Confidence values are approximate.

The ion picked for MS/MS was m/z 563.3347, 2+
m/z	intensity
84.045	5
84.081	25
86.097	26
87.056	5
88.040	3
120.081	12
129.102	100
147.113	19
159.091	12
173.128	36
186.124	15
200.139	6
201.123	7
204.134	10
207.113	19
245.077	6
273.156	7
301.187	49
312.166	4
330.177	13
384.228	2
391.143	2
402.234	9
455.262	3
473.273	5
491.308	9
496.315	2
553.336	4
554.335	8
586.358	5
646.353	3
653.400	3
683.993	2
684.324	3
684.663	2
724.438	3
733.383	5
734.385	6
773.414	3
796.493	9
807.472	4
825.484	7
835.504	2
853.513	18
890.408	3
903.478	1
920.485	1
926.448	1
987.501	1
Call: SGKGPILATPGK (firm, 99%)
Monoisotopic mass: 1124.6554 Da
Mass error: -0.5 ppm
Share of listed intensity explained: 70%
Backbone bonds with an ion: 9 of 11
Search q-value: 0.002
Protein's organism: Mus musculus
Marked peaks:
  129.10 y1-H2O
  301.19 y3
  86.10 immonium L/I
  84.08 immonium K-NH3
  147.11 y1
  853.51 y9
  186.12 y2-H2O
  330.18 b4
  204.13 y2
  402.23 y4
  491.31 y10++
  796.49 y8
  554.34 prec-H2O++
  273.16 b3
  825.48 b9
  586.36 y6
  473.27 y5
  312.17 b4-H2O
  807.47 b9-H2O
  724.44 b8
  653.40 b7
  455.26 y5-H2O
  835.50 y9-H2O
  496.32 int. PILAT
  384.23 y4-H2O

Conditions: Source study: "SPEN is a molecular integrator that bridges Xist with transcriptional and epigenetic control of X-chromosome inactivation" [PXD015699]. Biological source: Mus musculus. Sample details: material: nuclear extract; extract: GFP-trap immunoprecipitate. Digested with trypsin. Tandem mass spectra were obtained on Q Exactive HF-X by means of HCD fragmentation.